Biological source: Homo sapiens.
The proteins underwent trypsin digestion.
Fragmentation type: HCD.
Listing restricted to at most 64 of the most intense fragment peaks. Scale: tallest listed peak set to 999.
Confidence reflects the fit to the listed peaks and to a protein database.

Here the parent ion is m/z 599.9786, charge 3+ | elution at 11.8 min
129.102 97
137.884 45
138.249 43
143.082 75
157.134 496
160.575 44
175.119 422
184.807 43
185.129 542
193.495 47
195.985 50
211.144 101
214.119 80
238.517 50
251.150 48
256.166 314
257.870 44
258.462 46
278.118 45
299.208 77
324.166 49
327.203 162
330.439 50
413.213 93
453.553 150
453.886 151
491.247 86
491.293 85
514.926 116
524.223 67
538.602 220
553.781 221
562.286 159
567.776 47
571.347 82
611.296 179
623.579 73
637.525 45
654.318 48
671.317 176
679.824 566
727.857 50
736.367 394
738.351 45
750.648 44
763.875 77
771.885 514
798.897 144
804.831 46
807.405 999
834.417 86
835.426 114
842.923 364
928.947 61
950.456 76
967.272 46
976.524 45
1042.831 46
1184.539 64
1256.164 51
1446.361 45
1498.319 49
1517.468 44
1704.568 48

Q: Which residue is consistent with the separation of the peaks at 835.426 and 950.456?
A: The observed gap, 115.030, agrees with the residue mass of aspartate (D), 115.027.

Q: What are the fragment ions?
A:
y1	175.119
y4	491.293
y7	835.426
y8	950.456
y9^2	553.781
y10^2	611.296
y11^2	679.824
y12^2	736.367
y13^2	771.885
y13^3	514.926
y14^2	807.405
y14^3	538.602
y15^2	842.923
y15^3	562.286
b2	185.129
b3	256.166
b4	327.203
b12^2	654.318
y11-NH3^2	671.317
y12-NH3^2	727.857
y14-NH3^2	798.897
y15-NH3^2	834.417
a2	157.134
a4	299.208
int(AA)	143.082
int(AAA)	214.119
int(IH)	251.150
int(HDRD)	524.223

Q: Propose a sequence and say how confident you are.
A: LAAAIHDRDQSETSKR
Match confidence: 99%